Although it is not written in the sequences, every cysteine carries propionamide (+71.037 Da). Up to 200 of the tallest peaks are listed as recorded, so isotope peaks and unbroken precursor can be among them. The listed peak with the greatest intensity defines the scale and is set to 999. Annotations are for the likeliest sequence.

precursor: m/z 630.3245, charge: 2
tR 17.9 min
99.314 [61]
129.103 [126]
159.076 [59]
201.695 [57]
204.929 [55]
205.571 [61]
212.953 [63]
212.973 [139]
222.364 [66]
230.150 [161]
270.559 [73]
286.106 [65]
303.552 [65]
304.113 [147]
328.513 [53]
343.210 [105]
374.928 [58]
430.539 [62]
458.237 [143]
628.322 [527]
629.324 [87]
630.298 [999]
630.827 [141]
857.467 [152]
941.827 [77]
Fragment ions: 628.322 is y6+; 857.467 is y8+ +TK; 304.113 is b3+ +SDT; 286.106 is b3-H2O+; 629.324 is y6+ M+1
Candidates, best first: {"SDTVTKPGPAMR": 0.90}
Molecular formula: C52H90N16O18S
Precursor mass error: +0.4 ppm
Intensity explained: 27%
Organism: Bos taurus
Observed mass: 1258.634 Da
Order taken from the database: S1-T3, T5-K6, P7-R12

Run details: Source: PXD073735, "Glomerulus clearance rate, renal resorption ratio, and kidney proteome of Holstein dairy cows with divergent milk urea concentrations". organism=Bos taurus. Sample conditions: strain: German Holstein; material: kidney cortex and medulla; medium: total mixed ration, 15% crude protein. The protease here was trypsin. The spectra were recorded on Q Exactive HF.